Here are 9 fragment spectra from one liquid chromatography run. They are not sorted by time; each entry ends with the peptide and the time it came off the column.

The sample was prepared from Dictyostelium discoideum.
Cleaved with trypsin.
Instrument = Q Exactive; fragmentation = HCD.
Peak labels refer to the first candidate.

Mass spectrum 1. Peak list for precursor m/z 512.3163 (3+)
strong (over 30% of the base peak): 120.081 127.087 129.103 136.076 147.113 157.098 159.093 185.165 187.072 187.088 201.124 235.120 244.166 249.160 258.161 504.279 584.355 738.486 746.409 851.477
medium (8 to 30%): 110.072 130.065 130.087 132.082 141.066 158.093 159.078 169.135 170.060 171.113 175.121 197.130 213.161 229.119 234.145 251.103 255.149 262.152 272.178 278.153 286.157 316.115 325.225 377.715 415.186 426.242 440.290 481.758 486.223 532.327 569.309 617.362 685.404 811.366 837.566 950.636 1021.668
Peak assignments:
* 129.103 = a2
* 244.166 = y2
* 738.486 = y7
* 147.113 = y1
* 157.098 = b2
* 316.115 = int(GEE)
* 837.566 = y8
* 950.636 = y9
* 1021.668 = y10
* 325.225 = y3-H2O
* 440.290 = y4
* 130.087 = y1-NH3
* 415.186 = b4
Top hit: VGEEVAIVGIKPVPK
How sure: 99%
Alternatives: -
RT: 41.7 min

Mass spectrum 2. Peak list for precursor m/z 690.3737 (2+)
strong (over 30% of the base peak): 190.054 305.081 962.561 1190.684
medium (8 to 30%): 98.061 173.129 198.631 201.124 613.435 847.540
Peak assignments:
* 190.054 = b1
* 305.081 = b2
* 962.561 = y8
* 1190.684 = y10
* 613.435 = y5
* 847.540 = y7
Top hit: [Acetyl]-M[Oxidation]DLDYAIIVLR
How sure: 99%
Alternatives: -
RT: 79.2 min

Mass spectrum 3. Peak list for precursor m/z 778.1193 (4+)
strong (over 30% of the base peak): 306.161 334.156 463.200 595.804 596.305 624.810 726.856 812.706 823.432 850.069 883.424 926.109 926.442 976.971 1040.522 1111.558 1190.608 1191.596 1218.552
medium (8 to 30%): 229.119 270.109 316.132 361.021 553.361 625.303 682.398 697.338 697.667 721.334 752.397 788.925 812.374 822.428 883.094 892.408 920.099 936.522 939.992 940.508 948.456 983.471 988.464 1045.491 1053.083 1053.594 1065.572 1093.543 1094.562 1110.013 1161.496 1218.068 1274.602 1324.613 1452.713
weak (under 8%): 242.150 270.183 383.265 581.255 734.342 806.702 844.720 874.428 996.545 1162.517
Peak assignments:
* 926.442 = y25+++ isotope
* 306.161 = a2
* 1111.558 = y10
* 1040.522 = y9
* 334.156 = b2
* 883.424 = y24+++ isotope
* 812.706 = y22+++ isotope
* 926.109 = y25+++
* 850.069 = y23+++
* 726.856 = y13++
* 976.971 = y18++
* 463.200 = b3
* 624.810 = y11++
* 812.374 = y22+++
* 1045.491 = y19++
* 883.094 = y24+++
* 682.398 = y5
* 697.667 = y19+++ isotope
* 1110.013 = y20++
* 316.132 = int(WE)
* 948.456 = y17++
* 1274.602 = y23++
* 553.361 = y4
* 1452.713 = y13
* 1093.543 = y10-H2O
* 697.338 = y19+++
* 229.119 = int(EV)
* 1218.068 = y22++
* 242.150 = int(IQ)
Top hit: FWEVISEEHGIQSDGFHAGGEDEHLKR
How sure: 99%
Alternatives: -
RT: 43.2 min

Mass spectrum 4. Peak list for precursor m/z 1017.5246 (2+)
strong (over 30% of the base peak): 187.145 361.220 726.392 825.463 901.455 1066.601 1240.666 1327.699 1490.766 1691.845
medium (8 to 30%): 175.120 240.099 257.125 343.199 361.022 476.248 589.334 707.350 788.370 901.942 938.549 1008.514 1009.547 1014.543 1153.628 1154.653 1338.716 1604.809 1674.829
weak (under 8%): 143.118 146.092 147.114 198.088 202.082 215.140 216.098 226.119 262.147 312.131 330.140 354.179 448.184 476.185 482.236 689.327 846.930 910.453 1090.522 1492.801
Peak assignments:
* 1327.699 = y13
* 726.392 = y6
* 825.463 = y7
* 1240.666 = y12
* 187.145 = a2
* 361.220 = y3
* 1691.845 = y16
* 1490.766 = y14
* 1066.601 = y10
* 901.455 = y17-H2O++
* 589.334 = y5
* 476.248 = y4
* 1153.628 = y11
* 1604.809 = y15
* 1674.829 = y16-NH3
* 1008.514 = precursor-H2O++
* 901.942 = y17-NH3++
* 175.120 = y1
* 938.549 = y8
* 343.199 = b3
* 910.453 = y17++
* 216.098 = int(QS)
* 689.327 = b6-H2O
* 215.140 = b2
* 202.082 = int(SN)
* 312.131 = int(QSN-H2O)
* 198.088 = int(QS-H2O)
* 330.140 = int(QSN)
Top hit: TLQSNYSSSGAIVHLDVSR
How sure: 99%
Alternatives: -
RT: 41.9 min

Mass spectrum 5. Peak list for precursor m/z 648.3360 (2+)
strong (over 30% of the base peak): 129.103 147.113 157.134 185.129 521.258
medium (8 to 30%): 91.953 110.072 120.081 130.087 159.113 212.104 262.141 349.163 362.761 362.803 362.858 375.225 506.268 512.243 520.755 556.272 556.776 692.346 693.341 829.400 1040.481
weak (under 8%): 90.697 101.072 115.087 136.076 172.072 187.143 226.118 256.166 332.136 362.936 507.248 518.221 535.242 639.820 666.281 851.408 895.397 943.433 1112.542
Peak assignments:
* 185.129 = b2
* 157.134 = a2
* 129.103 = y1-H2O
* 147.113 = y1
* 521.258 = y8++ isotope
* 130.087 = y1-NH3
* 110.072 = imm H
* 520.755 = y8++
* 262.141 = y2
* 556.776 = y9++ isotope
* 556.272 = y9++
* 349.163 = int(PNH)
* 829.400 = y6
* 512.243 = y8-NH3++
* 506.268 = y4
* 375.225 = y3
* 692.346 = y5
* 212.104 = int(PN)
* 256.166 = b3
* 666.281 = int(PNHWM)
* 639.820 = precursor-NH3++
* 535.242 = int(PNHW)
Top hit: LAAPNHWMLDK
How sure: 99%
Alternatives: -
RT: 36.6 min

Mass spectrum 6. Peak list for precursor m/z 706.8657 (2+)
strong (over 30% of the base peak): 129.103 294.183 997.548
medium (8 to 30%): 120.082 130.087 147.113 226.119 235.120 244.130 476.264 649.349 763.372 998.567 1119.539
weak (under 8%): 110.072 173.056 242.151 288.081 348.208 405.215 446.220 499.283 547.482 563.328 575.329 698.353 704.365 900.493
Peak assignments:
* 129.103 = y1-H2O
* 997.548 = y8
* 294.183 = y2
* 147.113 = y1
* 649.349 = y11++
* 120.082 = imm F
* 244.130 = int(DK)
* 130.087 = y1-NH3
* 1119.539 = b10
* 235.120 = int(PH)
* 476.264 = int(PHIQ)
* 763.372 = b7
* 575.329 = int(PHIQV)
* 446.220 = b8++
* 563.328 = y9++
* 405.215 = y3-H2O
* 499.283 = y8++
* 110.072 = imm H
* 900.493 = y7
* 698.353 = precursor-NH3++
* 173.056 = b2
* 242.151 = int(IQ)
* 288.081 = b3
Top hit: DGDKPHIQVEFK
How sure: 99%
Alternatives: -
RT: 28.2 min

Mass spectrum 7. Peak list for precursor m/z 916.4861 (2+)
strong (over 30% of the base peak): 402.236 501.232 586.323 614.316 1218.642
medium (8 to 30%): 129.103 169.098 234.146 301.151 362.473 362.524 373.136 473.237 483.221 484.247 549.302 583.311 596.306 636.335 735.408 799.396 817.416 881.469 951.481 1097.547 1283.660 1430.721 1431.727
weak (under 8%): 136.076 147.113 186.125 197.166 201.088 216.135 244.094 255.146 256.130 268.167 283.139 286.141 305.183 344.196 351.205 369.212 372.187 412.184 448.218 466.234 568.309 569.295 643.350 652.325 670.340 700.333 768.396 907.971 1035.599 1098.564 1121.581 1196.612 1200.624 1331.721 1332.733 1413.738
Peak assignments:
* 1218.642 = y12
* 402.236 = y4
* 614.316 = b6
* 586.323 = a6
* 501.232 = b5
* 234.146 = y2
* 636.335 = y6
* 129.103 = y1-H2O
* 301.151 = b3
* 549.302 = y5
* 483.221 = b5-H2O
* 1431.727 = b14 isotope
* 1430.721 = b14
* 735.408 = y7
* 881.469 = b9
* 169.098 = b2-NH3
* 1097.547 = b11
* 373.136 = int(GDAE)
* 596.306 = b6-H2O
* 583.311 = int(PGLTDV)
* 1283.660 = b13
* 951.481 = y9
* 473.237 = a5
* 256.130 = int(PAS)
* 768.396 = b8
* 369.212 = int(PGLT)
* 1200.624 = y12-H2O
* 1121.581 = y11
* 907.971 = precursor-NH3++
* 1332.733 = y13 isotope
* 216.135 = y2-H2O
* 305.183 = y3
* 244.094 = int(GDA)
* 1331.721 = y13
* 268.167 = int(IPG)
* 147.113 = y1
* 372.187 = b4
* 186.125 = b2
* 1196.612 = b12
* 344.196 = a4
* 283.139 = b3-H2O
* 201.088 = int(AE)
Top hit: KGDAEIPGLTDVSFPASK
How sure: 99%
Alternatives: -
RT: 50.3 min

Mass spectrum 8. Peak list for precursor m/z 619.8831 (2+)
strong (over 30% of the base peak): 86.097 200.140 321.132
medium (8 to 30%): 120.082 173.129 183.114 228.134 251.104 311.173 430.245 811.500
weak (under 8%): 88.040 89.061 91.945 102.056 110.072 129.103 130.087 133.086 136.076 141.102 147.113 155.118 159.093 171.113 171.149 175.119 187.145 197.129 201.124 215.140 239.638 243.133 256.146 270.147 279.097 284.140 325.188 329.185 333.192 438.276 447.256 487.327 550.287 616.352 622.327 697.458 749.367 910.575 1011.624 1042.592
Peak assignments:
* 200.140 = a2
* 86.097 = imm L/I
* 228.134 = b2
* 311.173 = b3-H2O
* 811.500 = y7
* 1011.624 = y9
* 325.188 = int(NPI)
* 697.458 = y6
* 129.103 = y1-H2O
* 438.276 = int(PINL)
* 910.575 = y8
* 487.327 = y4
* 622.327 = b6-NH3
* 329.185 = b3
* 147.113 = y1
* 130.087 = y1-NH3
Top hit: NITVNPINLIK
How sure: 99%
Alternatives: -
RT: 54.8 min

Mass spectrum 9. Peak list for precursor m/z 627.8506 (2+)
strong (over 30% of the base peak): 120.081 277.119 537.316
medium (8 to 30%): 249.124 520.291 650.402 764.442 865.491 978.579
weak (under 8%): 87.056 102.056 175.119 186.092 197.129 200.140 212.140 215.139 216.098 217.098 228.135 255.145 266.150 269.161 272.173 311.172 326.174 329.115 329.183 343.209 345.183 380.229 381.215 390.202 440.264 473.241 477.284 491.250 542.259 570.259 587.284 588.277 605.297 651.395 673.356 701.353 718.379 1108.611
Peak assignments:
* 537.316 = y5
* 120.081 = imm F
* 277.119 = b2
* 249.124 = a2
* 865.491 = y8
* 764.442 = y7
* 978.579 = y9
* 650.402 = y6
* 520.291 = y5-NH3
* 440.264 = y4
* 329.183 = int(LTN)
* 216.098 = int(TN)
* 272.173 = y2
* 266.150 = int(PPA)
* 390.202 = b3
* 311.172 = int(LTN-H2O)
* 215.139 = int(LT)
* 269.161 = y5++
* 255.145 = y2-NH3
* 473.241 = b4-H2O
* 718.379 = b6
* 587.284 = b5-H2O
* 605.297 = b5
* 197.129 = int(LT-H2O)
* 102.056 = imm E
* 175.119 = y1
* 200.140 = int(NI-CO)
* 228.135 = int(NI)
* 343.209 = y3
* 701.353 = b6-NH3
* 491.250 = b4
* 87.056 = imm N
Top hit: FELTNIPPAPR
How sure: 99%
Alternatives: -
RT: 47.0 min